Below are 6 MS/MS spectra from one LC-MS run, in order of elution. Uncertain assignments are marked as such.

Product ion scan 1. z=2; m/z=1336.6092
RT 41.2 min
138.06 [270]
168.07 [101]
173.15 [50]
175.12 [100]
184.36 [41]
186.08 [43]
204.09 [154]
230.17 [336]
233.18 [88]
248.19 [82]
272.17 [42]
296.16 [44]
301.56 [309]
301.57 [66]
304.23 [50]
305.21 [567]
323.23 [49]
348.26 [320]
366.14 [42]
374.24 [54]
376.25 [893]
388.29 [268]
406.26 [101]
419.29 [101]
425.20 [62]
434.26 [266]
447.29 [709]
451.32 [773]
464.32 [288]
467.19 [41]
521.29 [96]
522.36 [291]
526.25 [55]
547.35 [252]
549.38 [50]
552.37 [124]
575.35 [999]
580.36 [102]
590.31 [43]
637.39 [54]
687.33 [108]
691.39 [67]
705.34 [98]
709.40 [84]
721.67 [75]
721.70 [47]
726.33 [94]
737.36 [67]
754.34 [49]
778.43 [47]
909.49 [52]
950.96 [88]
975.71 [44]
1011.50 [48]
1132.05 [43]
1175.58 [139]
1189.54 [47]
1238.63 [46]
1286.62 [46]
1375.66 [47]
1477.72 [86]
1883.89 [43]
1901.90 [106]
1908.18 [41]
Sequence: [TMTpro]-AAQPPT[Phospho]ETAES[Phospho]SQAEEEK[TMTpro] isolated at M+1 [20%] or [TMTpro]-AAQPPT[Phospho]ETAESS[Phospho]QAEEEK[TMTpro] isolated at M+1 [20%] or [TMTpro]-AAQPPT[Phospho]ET[Phospho]AESSQAEEEK[TMTpro] isolated at M+1 [15%] or [TMTpro]-AAQPPTETAES[Phospho]S[Phospho]QAEEEK[TMTpro] isolated at M+1 [10%]
The doubt is over which residue is modified.
Ion assignments (first sequence): 575.35 is b3 | 376.25 is b1 | 451.32 is y1 | 447.29 is b2 | 305.21 is intact tag | 348.26 is a1 | 547.35 is a3 | 580.36 is y2 | 419.29 is a2 | 709.40 is y3 | 691.39 is y3-H2O | 909.49 is y5

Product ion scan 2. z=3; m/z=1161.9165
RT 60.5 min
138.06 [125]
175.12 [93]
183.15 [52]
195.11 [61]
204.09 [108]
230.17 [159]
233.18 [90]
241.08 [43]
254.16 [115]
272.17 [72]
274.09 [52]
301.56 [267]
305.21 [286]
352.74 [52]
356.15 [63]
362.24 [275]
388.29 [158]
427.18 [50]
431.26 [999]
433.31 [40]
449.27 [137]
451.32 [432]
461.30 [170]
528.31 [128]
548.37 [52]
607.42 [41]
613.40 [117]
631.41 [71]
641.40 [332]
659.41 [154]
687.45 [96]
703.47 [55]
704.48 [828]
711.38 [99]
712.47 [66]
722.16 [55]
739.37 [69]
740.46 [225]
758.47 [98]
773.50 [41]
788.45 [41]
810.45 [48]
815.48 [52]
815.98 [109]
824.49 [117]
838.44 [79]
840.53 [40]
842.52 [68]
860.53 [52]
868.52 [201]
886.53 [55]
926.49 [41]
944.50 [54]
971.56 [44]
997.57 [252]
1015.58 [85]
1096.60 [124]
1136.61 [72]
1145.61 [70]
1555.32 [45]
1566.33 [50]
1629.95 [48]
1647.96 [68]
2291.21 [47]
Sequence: [TMTpro]-GS[Phospho]PIVQEPEEASEPK[TMTpro]EESS[Phospho]PRK[TMTpro] isolated at M+1 [98%]
Ion assignments: 431.26 is b2-H3PO4 | 704.48 is y3 | 451.32 is y1 | 641.40 is b4-H3PO4 | 305.21 is intact tag | 362.24 is b1 | 997.57 is b7-H3PO4 | 740.46 is b5-H3PO4 | 868.52 is b6-H3PO4 | 659.41 is internal-EPK[TMTpro] | 528.31 is b3-H3PO4 | 824.49 is y9-H3PO4++ | 254.16 is internal-PR | 711.38 is a4 | 687.45 is y3-NH3 | 838.44 is b5 | 1145.61 is y15-H3PO4++ | 739.37 is b4 | 1647.96 is y9-H3PO4 | 356.15 is internal-EPE | 860.53 is y5-H3PO4 | 352.74 is y3++ | 427.18 is internal-PEEA | 810.45 is a5 | 607.42 is y2 | 788.45 is internal-EPK[TMTpro]E | 773.50 is y4-H3PO4 | 433.31 is y1-H2O

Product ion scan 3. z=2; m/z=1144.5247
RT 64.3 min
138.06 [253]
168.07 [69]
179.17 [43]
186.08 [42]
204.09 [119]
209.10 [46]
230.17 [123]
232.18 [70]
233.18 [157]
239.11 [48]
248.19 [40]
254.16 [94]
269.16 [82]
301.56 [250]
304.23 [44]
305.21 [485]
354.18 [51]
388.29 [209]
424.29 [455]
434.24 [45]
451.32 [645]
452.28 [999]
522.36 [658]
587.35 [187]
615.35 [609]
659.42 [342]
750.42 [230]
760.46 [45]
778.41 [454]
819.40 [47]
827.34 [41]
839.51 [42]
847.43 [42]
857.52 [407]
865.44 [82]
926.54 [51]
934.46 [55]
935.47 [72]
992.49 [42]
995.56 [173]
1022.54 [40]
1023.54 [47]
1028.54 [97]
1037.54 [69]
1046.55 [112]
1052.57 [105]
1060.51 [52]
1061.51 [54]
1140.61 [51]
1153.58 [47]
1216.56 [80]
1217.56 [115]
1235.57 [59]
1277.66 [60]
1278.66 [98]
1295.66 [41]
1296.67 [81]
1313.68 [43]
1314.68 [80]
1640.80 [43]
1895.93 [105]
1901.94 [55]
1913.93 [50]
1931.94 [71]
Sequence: [TMTpro]-FYYSS[Phospho]GSSS[Phospho]PTHAK[TMTpro] isolated at M+1 [60%] or [TMTpro]-FYYSSGSS[Phospho]S[Phospho]PTHAK[TMTpro] isolated at M+1 [20%] or [TMTpro]-FYYSSGS[Phospho]SS[Phospho]PTHAK[TMTpro] isolated at M+1 [15%]
The doubt is over which residue is modified.
Ion assignments (first sequence): 452.28 is b1 | 522.36 is y2 | 451.32 is y1 | 615.35 is b2 | 305.21 is intact tag | 424.29 is a1 | 778.41 is b3 | 857.52 is y5 | 659.42 is y3 | 750.42 is a3 | 587.35 is a2 | 865.44 is b4 | 935.47 is b5-H3PO4 isotope | 934.46 is b5-H3PO4 | 926.54 is y6-H3PO4 | 239.11 is internal-TH | 209.10 is internal-HA | 760.46 is y4 | 839.51 is y5-H2O | 847.43 is b4-H2O

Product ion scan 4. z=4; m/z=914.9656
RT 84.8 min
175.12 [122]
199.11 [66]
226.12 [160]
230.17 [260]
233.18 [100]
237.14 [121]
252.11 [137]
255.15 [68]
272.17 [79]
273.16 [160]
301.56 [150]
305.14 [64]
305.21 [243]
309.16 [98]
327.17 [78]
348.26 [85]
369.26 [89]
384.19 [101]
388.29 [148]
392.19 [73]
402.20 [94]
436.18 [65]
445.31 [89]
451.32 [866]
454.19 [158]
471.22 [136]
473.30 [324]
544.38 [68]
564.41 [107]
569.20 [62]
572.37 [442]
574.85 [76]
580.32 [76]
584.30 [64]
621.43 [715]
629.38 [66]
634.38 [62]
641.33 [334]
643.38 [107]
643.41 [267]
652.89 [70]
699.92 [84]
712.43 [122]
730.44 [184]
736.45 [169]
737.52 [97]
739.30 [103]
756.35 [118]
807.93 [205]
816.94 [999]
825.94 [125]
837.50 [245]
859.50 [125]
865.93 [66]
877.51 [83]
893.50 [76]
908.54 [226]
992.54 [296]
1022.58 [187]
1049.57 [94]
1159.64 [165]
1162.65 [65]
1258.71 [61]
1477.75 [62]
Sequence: [TMTpro]-K[TMTpro]SS[Phospho]SS[Phospho]VHLM[Oxidation]EPQTTVVHNATDGIK[TMTpro] isolated at M+2 [15%] or [TMTpro]-K[TMTpro]SSS[Phospho]S[Phospho]VHLM[Oxidation]EPQTTVVHNATDGIK[TMTpro] isolated at M+2 [10%] or [TMTpro]-K[TMTpro]S[Phospho]SSS[Phospho]VHLM[Oxidation]EPQTTVVHNATDGIK[TMTpro] isolated at M+2 [10%] or [TMTpro]-K[TMTpro]S[Phospho]SS[Phospho]SVHLM[Oxidation]EPQ[Deamidated]TTVVHNATDGIK[TMTpro] isolated at M+1 [10%]
Ion assignments (first sequence): 451.32 is y1 | 621.43 is y3 | 837.50 is y5 | 305.21 is intact tag | 908.54 is y6 | 1022.58 is y7 | 736.45 is y4 | 1159.64 is y8 | 564.41 is y2 | 309.16 is internal-PQT-H2O | 737.52 is b1 | 369.26 is b1++ | 327.17 is internal-PQT | 580.32 is y8++ | 1258.71 is y9

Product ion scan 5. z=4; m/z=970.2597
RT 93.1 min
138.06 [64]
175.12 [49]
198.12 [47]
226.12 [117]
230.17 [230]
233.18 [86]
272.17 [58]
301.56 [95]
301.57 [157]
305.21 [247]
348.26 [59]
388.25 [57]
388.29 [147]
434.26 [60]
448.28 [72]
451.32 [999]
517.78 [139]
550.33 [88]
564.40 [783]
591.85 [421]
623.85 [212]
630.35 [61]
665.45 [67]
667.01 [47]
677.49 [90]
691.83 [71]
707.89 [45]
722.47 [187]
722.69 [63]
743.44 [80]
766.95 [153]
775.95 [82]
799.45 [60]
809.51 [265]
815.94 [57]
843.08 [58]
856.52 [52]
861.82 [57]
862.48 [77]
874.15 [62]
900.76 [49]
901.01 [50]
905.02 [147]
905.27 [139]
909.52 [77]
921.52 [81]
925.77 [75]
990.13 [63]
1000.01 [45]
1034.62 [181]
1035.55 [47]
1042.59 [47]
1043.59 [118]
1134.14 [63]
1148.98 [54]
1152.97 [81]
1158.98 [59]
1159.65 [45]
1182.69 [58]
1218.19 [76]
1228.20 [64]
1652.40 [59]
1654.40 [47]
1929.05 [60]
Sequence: [TMTpro]-M[Oxidation]NQLLSRT[Phospho]PALS[Phospho]PQRPLTTQQPQSGTLK[TMTpro] isolated at M+2 [70%] or [TMTpro]-M[Oxidation]NQLLS[Phospho]RTPALS[Phospho]PQRPLTTQQPQSGTLK[TMTpro] isolated at M+2 [15%]
The doubt is over which residue is modified.
Ion assignments (first sequence): 451.32 is y1 | 564.40 is y2 | 809.51 is y5 | 305.21 is intact tag | 623.85 is b8-H3PO4++ | 722.47 is y4 | 1034.62 is y7 | 921.52 is y14-NH3++ | 743.44 is b4-CH4SO | 665.45 is y3 | 630.35 is b3-CH4SO | 856.52 is b5-CH4SO | 1042.59 is y16++ | 707.89 is b10-H3PO4++

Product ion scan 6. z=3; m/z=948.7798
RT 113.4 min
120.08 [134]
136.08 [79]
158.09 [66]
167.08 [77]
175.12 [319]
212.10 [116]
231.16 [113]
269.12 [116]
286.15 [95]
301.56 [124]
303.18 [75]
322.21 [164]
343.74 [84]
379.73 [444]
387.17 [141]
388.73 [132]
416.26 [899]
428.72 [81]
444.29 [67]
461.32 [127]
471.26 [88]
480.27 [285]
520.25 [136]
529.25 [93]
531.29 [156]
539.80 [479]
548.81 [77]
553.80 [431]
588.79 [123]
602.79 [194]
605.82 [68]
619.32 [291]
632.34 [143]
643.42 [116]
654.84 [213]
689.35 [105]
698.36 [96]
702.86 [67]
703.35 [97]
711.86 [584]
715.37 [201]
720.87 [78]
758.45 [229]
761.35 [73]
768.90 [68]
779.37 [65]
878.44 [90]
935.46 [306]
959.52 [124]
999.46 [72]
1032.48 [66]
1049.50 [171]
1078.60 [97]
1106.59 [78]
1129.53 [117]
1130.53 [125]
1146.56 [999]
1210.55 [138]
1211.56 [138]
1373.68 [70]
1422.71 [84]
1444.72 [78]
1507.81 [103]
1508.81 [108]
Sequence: no confident match

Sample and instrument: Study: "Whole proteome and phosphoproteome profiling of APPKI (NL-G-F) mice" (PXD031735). The biological source of the sample is Mus musculus. Sample details: material: brain. Digested with trypsin. Fragmentation was carried out by HCD, with Q Exactive HF as the instrument.